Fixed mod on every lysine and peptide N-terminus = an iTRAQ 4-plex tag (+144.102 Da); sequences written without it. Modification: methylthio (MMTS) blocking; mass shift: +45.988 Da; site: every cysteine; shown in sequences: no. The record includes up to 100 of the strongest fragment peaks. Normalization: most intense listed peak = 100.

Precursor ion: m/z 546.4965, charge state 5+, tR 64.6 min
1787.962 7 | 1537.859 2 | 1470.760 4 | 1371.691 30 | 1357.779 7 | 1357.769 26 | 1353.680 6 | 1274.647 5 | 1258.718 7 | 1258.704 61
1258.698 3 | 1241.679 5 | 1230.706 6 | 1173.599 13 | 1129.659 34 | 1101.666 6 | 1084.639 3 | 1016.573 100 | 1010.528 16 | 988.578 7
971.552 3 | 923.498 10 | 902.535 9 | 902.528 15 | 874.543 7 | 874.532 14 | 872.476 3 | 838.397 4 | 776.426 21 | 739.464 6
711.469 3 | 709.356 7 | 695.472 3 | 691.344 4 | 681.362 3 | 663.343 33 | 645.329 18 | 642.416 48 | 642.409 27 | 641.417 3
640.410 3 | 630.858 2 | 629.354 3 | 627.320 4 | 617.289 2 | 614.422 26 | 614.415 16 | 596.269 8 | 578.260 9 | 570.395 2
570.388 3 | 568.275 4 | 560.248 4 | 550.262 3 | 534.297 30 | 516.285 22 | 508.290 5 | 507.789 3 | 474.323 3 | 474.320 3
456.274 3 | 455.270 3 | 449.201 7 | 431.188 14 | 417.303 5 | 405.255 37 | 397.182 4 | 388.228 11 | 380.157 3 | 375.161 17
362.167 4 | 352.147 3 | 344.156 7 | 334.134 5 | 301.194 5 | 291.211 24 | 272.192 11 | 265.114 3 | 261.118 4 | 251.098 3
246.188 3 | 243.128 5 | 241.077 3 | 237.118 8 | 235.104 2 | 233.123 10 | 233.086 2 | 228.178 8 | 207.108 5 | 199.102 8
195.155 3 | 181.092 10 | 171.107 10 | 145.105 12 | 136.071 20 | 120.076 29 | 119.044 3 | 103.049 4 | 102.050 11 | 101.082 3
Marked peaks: 291.211: y1, 405.255: y2, 534.297: y3, 663.343: y4, 776.426: y5, 923.498: y6, 1010.528: y7, 1173.599: y8, 1274.647: y9, 1371.691: y10, 1470.760: y11, 417.303: b1, 474.323: b2, 642.416: b4, 739.464: b5, 902.535: b6, 1016.573: b7, 1129.659: b8, 1258.704: b9, 1357.769: b10, 388.228: y2-NH3, 516.285: y3-H2O, 645.329: y4-H2O, 1353.680: y10-H2O, 1241.679: b9-NH3, 1537.859: b12-H2O, 1787.962: b14-H2O, 614.422: a4, 874.543: a6, 988.578: a7, 1101.666: a8, 1230.706: a9, 362.167: internal-PTY, 449.201: internal-PTYS, 596.269: internal-PTYSF, 617.289: internal-PYNLE, 709.356: internal-PTYSFL
Best candidate: KGPAPYNLEVPTYSFLEENK
Probability correct: 99%
Theoretical neutral mass: 2727.4485 Da | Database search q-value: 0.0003 | Measured neutral mass: 2727.446 Da | Residues the ladder does not order: P3-A4

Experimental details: organism=Arabidopsis thaliana. Sample conditions: material: root; fraction: SCX fraction 48. Protein digestion was performed with trypsin. Instrument = TripleTOF 5600.